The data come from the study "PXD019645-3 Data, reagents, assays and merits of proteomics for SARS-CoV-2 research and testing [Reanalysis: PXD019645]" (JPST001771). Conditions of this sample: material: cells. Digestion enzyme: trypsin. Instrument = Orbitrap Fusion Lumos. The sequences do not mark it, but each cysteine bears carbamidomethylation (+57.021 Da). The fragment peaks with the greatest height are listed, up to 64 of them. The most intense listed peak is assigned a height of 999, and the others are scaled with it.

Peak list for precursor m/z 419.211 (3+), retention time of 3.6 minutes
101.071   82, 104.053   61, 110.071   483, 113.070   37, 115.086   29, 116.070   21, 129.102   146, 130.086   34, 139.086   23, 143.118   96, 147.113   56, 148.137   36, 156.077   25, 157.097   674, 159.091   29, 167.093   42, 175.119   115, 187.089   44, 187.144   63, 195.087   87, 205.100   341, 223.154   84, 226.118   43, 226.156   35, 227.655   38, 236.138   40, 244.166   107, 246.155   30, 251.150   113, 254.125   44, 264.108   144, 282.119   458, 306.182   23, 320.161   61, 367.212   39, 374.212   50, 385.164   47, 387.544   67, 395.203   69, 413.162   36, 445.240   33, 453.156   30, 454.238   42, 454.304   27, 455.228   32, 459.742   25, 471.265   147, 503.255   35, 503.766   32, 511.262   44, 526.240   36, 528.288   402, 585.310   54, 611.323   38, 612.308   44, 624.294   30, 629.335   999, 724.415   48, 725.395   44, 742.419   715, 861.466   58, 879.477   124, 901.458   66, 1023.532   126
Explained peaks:
m/z 101.07: Q immonium
m/z 104.05: M immonium
m/z 110.07: H immonium
m/z 167.09: internal GH-CO
m/z 175.12: y(1)
m/z 195.09: internal GH
m/z 205.10: a(2)
m/z 223.15: internal HL-CO
m/z 226.12: internal PQ
m/z 236.14: y(4)^2
m/z 246.16: y(2)
m/z 251.15: internal HL
m/z 264.11: internal SGH-H2O
m/z 282.12: internal SGH
m/z 374.21: y(3)
m/z 395.20: internal SGHL
m/z 413.16: internal MSGH
m/z 454.24: y(4)-NH3
m/z 459.74: y(9)-H2O^2
m/z 471.27: y(4)
m/z 511.26: y(5)-NH3
m/z 528.29: y(5)
m/z 611.32: y(6)-H2O
m/z 612.31: y(6)-NH3
m/z 629.34: y(6)
m/z 724.42: y(7)-H2O
m/z 725.40: y(7)-NH3
m/z 742.42: y(7)
m/z 861.47: y(8)-H2O
m/z 879.48: y(8)
m/z 1023.53: y(10)
Interpretation: TMSGHLTGPQAR (confidence 99%)
Molecular formula: C51H86N18O17S
Theoretical neutral mass: 1254.6139 Da
Cleavages seen: 9 of 11
Measured neutral mass: 1254.611 Da
Order not fixed by the main ion series: T1-M2, S3-G4